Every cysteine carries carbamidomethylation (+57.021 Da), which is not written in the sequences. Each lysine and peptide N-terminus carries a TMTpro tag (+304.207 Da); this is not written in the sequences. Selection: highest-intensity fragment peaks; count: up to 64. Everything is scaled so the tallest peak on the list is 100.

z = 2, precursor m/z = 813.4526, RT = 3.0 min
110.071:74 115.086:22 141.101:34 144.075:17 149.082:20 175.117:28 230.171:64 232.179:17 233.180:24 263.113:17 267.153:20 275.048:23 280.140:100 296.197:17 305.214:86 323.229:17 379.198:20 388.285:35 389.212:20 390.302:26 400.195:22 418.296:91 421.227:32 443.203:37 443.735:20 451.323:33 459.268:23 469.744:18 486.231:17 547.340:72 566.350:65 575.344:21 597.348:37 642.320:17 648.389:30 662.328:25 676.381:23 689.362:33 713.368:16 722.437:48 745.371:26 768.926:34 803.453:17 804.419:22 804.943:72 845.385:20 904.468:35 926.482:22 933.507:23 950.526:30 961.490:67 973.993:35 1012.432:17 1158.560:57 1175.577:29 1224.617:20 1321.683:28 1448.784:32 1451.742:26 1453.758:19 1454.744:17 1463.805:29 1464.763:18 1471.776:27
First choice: LEENNGVDK
ID confidence: 50%
Could also be: IEENNGVDK (confidence 50%)
Precursor neutral mass: 1624.891 Da
Matched peaks (top candidate):
cleaved tag 305.21
a1 390.30
b1 418.30
y1 451.32
b2 547.34
y2 566.35
a3 648.39
b3 676.38
y4 722.44
precursor-NH3²⁺ 804.94
b5 904.47
y6-NH3 933.51
y6 950.53
b6 961.49
b8-NH3 1158.56
b8 1175.58

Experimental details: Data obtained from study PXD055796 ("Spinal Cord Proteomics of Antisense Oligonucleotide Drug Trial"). The specimen is from Homo sapiens. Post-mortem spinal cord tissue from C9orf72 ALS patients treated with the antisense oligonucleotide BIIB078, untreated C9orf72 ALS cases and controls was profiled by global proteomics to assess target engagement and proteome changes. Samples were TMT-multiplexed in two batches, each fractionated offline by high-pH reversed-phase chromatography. Conditions of this sample: run type: fraction series; material: spinal cord tissue; extract: high-pH reversed-phase peptide fraction; fraction: 55. Enzyme used for proteolysis: trypsin. Spectra were acquired by HCD fragmentation; the instrument was Orbitrap Astral.